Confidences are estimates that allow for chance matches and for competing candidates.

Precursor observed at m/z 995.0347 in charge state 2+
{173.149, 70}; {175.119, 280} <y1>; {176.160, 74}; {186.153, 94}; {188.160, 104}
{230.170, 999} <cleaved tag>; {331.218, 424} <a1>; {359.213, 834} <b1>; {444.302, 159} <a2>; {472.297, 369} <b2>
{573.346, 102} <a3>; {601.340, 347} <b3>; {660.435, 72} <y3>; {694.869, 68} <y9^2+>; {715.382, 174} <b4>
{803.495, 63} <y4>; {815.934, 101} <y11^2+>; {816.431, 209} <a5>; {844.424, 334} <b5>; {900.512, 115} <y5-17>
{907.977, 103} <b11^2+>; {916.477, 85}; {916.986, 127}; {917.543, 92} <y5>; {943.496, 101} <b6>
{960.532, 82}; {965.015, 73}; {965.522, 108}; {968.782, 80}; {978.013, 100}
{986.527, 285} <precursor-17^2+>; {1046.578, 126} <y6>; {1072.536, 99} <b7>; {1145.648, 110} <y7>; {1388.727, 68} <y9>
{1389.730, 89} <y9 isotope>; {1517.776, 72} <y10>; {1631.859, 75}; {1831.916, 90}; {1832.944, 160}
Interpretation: [TMT6plex]-ELENEVENE[Methyl]QK[TMT6plex]R [0.90]
Elemental formula: C78[13C]8H143N21[15N]2O30 | Theoretical neutral mass: 1988.0580 Da | Error: -1.6 ppm | Bonds covered: 10 of 11 | Order not fixed by the main ion series: Q10-K11

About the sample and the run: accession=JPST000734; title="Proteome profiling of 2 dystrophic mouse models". Sample source (organism): Mus musculus. Proteome profiling of tibialis anterior muscle from wild-type C57BL/6 mice and two dystrophin-deficient Duchenne muscular dystrophy models (mdx and mdx52) at three ages, with three mice per group. Each age was analysed as one TMT10 set containing all three genotypes, then fractionated by peptide isoelectric focusing. Recorded for this sample: strain: C57BL/6 background; material: tibialis anterior muscle; health: mixed: healthy and Duchenne muscular dystrophy models; multiplexed genotypes: wild type, mdx, mdx52 (3 mice each); fraction: IEF fraction 52. Proteolysis: trypsin. Tandem mass spectra were obtained on Q Exactive by means of HCD fragmentation.